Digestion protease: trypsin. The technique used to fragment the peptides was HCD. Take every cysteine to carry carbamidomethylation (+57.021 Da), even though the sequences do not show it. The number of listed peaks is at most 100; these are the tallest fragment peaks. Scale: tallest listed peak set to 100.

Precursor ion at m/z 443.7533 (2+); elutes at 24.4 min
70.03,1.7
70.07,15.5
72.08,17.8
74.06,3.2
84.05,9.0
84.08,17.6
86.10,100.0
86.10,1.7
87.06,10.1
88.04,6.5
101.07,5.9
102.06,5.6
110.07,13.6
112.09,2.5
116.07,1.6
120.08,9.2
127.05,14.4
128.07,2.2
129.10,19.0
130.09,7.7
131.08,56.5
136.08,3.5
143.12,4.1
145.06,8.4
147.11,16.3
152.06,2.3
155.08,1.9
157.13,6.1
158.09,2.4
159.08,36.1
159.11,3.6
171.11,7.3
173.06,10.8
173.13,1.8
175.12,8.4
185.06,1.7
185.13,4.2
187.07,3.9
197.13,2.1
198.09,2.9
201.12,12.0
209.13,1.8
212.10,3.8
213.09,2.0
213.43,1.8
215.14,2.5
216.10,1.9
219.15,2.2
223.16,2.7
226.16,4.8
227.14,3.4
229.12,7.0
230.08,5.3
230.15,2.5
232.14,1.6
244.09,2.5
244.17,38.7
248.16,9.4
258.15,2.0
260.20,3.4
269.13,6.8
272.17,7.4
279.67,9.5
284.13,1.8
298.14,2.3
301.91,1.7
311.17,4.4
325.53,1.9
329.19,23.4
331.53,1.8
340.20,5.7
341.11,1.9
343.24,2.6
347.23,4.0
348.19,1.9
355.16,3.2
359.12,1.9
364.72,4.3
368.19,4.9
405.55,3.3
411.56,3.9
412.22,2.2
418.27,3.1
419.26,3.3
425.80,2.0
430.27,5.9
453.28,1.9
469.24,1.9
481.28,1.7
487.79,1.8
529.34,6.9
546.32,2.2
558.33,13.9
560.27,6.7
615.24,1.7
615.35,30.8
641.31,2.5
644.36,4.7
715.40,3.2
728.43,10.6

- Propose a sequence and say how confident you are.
  SALGPNVTK - 0.99

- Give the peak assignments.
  {"86.10": "imm(L/I)", "131.08": "a(2)", "244.17": "a(3)", "159.08": "b(2)", "615.35": "y(6)", "129.10": "y(1)-H2O", "72.08": "imm(V)", "84.08": "imm(K-NH3)", "147.11": "y(1)", "70.07": "imm(P)", "558.33": "y(5)", "201.12": "int(VT)", "728.43": "y(7)", "87.06": "imm(N)", "279.67": "y(5)++", "248.16": "y(2)", "130.09": "y(1)-NH3", "171.11": "int(LG)", "269.13": "int(GPN)", "157.13": "int(AL-CO)", "368.19": "int(GPNV)", "311.17": "b(4)-H2O", "364.72": "y(7)++", "185.13": "int(AL)", "143.12": "int(LG-CO)", "347.23": "y(3)", "212.10": "int(PN)", "74.06": "imm(T)", "230.15": "y(2)-H2O", "412.22": "int(PNVT)", "155.08": "int(GP)", "173.13": "int(VT-CO)"}

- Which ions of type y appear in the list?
  y1, y2, y3, y5, y6 and y7.